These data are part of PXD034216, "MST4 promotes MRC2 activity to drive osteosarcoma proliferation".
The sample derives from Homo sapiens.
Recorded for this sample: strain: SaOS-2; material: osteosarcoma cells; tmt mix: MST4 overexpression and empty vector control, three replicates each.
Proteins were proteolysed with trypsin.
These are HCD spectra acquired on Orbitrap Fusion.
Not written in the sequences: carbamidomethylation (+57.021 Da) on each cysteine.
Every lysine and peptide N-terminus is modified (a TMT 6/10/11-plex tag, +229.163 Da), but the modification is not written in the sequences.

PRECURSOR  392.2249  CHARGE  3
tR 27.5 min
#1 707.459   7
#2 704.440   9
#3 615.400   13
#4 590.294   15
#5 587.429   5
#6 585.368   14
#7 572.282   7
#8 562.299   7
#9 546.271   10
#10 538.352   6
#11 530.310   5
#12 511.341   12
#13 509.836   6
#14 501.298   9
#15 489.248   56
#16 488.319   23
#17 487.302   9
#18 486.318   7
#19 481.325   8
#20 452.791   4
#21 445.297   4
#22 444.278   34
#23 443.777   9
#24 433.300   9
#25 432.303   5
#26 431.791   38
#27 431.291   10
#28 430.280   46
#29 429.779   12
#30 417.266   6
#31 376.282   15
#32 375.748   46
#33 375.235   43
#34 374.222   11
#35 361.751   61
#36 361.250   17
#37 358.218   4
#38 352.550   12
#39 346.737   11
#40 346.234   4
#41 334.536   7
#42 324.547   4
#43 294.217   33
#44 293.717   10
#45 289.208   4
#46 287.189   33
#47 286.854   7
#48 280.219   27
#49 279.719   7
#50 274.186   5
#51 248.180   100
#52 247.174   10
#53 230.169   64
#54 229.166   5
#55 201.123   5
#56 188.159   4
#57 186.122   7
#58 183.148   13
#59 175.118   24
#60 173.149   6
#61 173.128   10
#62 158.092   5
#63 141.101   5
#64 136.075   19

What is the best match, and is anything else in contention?
1. SGDTPITVR, 0.99

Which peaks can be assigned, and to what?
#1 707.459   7 ?
#2 704.440   9 ?
#3 615.400   13 ?
#4 590.294   15 b4
#5 587.429   5 ?
#6 585.368   14 y5
#7 572.282   7 b4-18
#8 562.299   7 a4
#9 546.271   10 ?
#10 538.352   6 ?
#11 530.310   5 ?
#12 511.341   12 ?
#13 509.836   6 ?
#14 501.298   9 ?
#15 489.248   56 b3
#16 488.319   23 y4
#17 487.302   9 ?
#18 486.318   7 ?
#19 481.325   8 ?
#20 452.791   4 ?
#21 445.297   4 ?
#22 444.278   34 ?
#23 443.777   9 ?
#24 433.300   9 ?
#25 432.303   5 ?
#26 431.791   38 ?
#27 431.291   10 ?
#28 430.280   46 ?
#29 429.779   12 ?
#30 417.266   6 ?
#31 376.282   15 ?
#32 375.748   46 ?
#33 375.235   43 y3
#34 374.222   11 b2
#35 361.751   61 ?
#36 361.250   17 ?
#37 358.218   4 ?
#38 352.550   12 ?
#39 346.737   11 ?
#40 346.234   4 ?
#41 334.536   7 ?
#42 324.547   4 ?
#43 294.217   33 ?
#44 293.717   10 ?
#45 289.208   4 a1
#46 287.189   33 ?
#47 286.854   7 ?
#48 280.219   27 ?
#49 279.719   7 ?
#50 274.186   5 y2
#51 248.180   100 ?
#52 247.174   10 ?
#53 230.169   64 cleaved tag
#54 229.166   5 ?
#55 201.123   5 ?
#56 188.159   4 ?
#57 186.122   7 ?
#58 183.148   13 ?
#59 175.118   24 y1
#60 173.149   6 ?
#61 173.128   10 ?
#62 158.092   5 y1-17
#63 141.101   5 ?
#64 136.075   19 ?

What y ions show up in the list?
y1, y2, y3, y4 and y5.

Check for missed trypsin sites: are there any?
No missed cleavages.

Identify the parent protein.
Sideroflexin-3 (SFXN3, Q9BWM7), residues 136 to 144.

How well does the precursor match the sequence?
Since the calculated m/z is 392.2258, the error works out to -2.4 ppm.